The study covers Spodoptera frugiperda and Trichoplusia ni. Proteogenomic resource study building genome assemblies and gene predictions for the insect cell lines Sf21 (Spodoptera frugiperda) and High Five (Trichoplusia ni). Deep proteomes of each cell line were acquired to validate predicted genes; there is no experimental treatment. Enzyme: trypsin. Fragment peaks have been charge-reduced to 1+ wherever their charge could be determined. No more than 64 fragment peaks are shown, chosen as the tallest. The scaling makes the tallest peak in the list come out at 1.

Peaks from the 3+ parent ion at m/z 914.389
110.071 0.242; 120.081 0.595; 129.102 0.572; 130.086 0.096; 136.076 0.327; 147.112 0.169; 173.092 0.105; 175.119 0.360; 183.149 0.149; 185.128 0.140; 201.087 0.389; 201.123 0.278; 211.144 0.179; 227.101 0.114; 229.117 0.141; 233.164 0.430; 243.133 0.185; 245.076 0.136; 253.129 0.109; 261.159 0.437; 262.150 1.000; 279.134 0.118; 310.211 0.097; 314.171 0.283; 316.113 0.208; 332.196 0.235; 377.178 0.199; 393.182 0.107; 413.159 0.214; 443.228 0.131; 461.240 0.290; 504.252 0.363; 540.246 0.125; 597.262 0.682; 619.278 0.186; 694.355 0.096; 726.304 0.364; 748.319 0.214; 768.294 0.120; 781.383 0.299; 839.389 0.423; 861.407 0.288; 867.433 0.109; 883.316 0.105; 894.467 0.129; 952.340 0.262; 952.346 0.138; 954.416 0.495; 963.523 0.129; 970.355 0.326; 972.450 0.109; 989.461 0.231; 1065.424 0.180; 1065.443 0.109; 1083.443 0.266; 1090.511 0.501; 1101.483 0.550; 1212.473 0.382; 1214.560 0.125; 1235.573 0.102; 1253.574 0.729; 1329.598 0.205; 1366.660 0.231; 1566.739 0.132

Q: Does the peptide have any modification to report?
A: Yes, the peptide is modified: oxidation on M2.

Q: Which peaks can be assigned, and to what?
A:
175.119: y1
262.150: y2
377.178: y3
540.246: y4
597.262: y5
726.304: y6
839.389: y7
954.416: y8
1101.483: y9
1214.560: y10
1329.598: y11
413.159: b3
768.294: b6
883.316: b7
970.355: b8
1083.443: b9
1212.473: b10
952.346: b8-H2O
1065.424: b9-H2O
173.092: int EA-CO
201.087: int EA
201.123: int SL
227.101: int PE
229.117: int DL
233.164: int LF-CO
243.133: int LE
245.076: int ED
261.159: int LF
314.171: int LEA
316.113: int AED
110.071: imm H
120.081: imm F
136.076: imm Y

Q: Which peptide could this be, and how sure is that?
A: HM[Oxidation]QPEEDSLEAEDLFDLEGYDSR
How sure: 99%
Competing matches: n/a

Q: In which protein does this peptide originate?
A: SFRICE_007288 (LOC118263283, A0A2H1V2J8, Spodoptera frugiperda), residues 262 to 284.

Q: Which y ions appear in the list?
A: y1, y2, y3, y4, y5, y6, y7, y8, y9, y10 and y11.

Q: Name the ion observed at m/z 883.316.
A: m/z 883.316 represents b7, namely the first 7 residues (HMQPEED), charge 1+.

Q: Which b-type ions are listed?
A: b3, b6, b7, b8, b9 and b10.